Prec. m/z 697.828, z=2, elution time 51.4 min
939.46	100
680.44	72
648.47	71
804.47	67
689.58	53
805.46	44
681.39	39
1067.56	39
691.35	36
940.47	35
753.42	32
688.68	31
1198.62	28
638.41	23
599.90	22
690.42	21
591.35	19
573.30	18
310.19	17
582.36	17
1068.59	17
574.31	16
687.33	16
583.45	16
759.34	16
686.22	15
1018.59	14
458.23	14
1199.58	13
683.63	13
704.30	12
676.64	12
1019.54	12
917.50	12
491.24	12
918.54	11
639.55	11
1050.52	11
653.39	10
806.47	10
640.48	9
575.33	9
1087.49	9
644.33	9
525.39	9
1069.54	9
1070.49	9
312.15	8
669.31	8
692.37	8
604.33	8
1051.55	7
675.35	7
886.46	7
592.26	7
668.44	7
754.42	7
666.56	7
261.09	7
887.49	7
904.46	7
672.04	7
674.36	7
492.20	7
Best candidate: DNM(+15.99)TILSLDDNK
Reliability: 99%
Modifications: oxidation on M3; Intensity explained: 28%; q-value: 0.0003; Protein: Uncharacterized protein (CD630_27160, Q183F1); Residues whose order the peaks leave open: D1-M3, N11-K12
Identified fragments: y2 at 261.09; y4 at 491.24; b5-18 at 573.30; b5 at 591.35; b5 isotope at 592.26; y5 at 604.33; y6-17 at 674.36; b6-18 at 686.22; b6-17 at 687.33; precursor-18^2+ at 688.68; y6 at 691.35; y6 isotope at 692.37; b6 at 704.30; y7 at 804.47; y7 isotope at 805.46; b8-18 at 886.46; b8 at 904.46; y8 at 917.50; y9 at 1018.59

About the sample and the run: The sample is from Clostridioides difficile 630. Conditions of this sample: strain: 630Δerm; material: cells; extract: cytosolic protein fraction; medium: brain heart infusion (BHI) complex medium; time: late exponential phase; internal standard: 15N-labelled cells grown on 15N-CDCM. Cleaved with trypsin. Acquisition details: instrument LTQ Orbitrap Velos, fragmentation CID. The fragment scans are low resolution (about ±0.5 m/z).